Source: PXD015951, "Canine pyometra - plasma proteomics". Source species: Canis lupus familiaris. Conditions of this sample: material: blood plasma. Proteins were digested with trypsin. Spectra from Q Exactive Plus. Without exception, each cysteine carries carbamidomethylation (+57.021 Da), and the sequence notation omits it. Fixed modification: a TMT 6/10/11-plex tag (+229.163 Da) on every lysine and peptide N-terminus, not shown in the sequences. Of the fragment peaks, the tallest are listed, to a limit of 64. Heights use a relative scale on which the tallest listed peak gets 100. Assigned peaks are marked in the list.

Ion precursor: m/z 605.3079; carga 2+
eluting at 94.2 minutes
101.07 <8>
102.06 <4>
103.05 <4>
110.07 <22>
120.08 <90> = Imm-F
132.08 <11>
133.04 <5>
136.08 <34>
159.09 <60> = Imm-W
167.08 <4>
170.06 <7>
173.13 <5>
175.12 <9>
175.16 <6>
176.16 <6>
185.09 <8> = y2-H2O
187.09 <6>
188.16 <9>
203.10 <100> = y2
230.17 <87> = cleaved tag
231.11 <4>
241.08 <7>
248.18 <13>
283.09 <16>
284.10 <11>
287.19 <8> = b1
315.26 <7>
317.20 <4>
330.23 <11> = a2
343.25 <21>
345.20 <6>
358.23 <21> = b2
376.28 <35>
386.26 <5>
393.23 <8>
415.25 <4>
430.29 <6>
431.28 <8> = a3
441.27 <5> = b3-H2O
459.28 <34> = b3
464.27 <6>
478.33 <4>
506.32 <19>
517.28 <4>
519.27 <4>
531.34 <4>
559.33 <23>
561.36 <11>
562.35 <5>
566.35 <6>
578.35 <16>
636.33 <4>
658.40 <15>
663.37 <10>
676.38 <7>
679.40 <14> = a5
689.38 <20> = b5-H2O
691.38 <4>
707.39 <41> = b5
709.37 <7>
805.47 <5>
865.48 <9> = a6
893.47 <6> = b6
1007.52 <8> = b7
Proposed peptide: GATFTWNPS, almost certain, 98%
Mods: only the fixed ones
Calculated mass: 1208.6029 Da
Mass error: -1.3 ppm
Matched intensity: 55%
Cleavages seen: 6 of 8
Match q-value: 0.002
Residues whose order the peaks leave open: F4-T5, P8-S9